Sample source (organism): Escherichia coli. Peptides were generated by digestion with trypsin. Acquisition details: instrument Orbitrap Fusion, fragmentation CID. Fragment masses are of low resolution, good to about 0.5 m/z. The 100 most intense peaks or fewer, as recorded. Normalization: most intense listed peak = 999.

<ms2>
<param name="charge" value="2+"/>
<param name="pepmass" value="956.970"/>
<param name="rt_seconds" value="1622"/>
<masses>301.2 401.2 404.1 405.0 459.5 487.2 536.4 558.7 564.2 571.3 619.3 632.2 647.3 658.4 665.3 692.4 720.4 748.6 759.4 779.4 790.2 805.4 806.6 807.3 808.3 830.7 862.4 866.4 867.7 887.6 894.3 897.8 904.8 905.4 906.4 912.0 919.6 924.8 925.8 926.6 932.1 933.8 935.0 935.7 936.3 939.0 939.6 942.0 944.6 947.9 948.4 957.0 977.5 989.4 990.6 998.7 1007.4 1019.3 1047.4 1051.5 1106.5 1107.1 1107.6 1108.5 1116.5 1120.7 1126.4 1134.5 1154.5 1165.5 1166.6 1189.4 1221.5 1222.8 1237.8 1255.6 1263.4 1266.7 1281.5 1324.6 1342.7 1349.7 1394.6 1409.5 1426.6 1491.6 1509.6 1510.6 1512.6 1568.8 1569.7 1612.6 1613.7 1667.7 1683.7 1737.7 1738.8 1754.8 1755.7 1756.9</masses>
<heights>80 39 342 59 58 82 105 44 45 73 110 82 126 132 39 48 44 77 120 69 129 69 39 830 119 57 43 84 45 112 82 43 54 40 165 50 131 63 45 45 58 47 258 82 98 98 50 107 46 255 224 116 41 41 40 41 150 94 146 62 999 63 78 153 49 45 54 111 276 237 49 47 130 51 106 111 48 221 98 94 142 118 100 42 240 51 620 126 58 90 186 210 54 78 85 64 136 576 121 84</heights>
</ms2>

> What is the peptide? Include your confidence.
{"[+229.1629]-AWC[+57.0215]TGGGQSFIDSAAR": "very high, 99%"}

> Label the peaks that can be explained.
y4 = 404.1 | y6 = 632.2 | y7 = 779.4 | y8 = 866.4 | y10 = 1051.5 | y11 = 1108.5 | y12 = 1165.5 | y13 = 1266.7 | y14 = 1426.6 | y15 = 1612.6 | y15^2 = 807.3 | b1 = 301.2 | b2 = 487.2 | b3 = 647.3 | b5 = 805.4 | b6 = 862.4 | b8 = 1047.4 | b9 = 1134.5 | b10 = 1281.5 | b11 = 1394.6 | b12 = 1509.6 | b14 = 1667.7 | b15 = 1738.8 | y9-NH3 = 977.5 | y14-NH3 = 1409.5 | b9-H2O = 1116.5 | b10-H2O = 1263.4 | b12-H2O = 1491.6 | a3 = 619.3 | a4 = 720.4 | a9 = 1106.5 | parent-H2O^2 = 947.9 | y4 isotope = 405.0 | y12 isotope = 1166.6 | b12 isotope = 1510.6 | y15 isotope = 1613.7

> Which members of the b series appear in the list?
b1, b2, b3, b5, b6, b8, b9, b10, b11, b12, b14 and b15.

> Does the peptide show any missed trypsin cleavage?
No missed sites.

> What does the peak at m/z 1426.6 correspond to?
m/z 1426.6 is labelled y14, which refers to the last 14 residues (CTGGGQSFIDSAAR), charge 1+.

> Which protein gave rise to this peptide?
GTP cyclohydrolase 1 type 2 homolog (ybgI, P0AFP8), residues 169 to 184.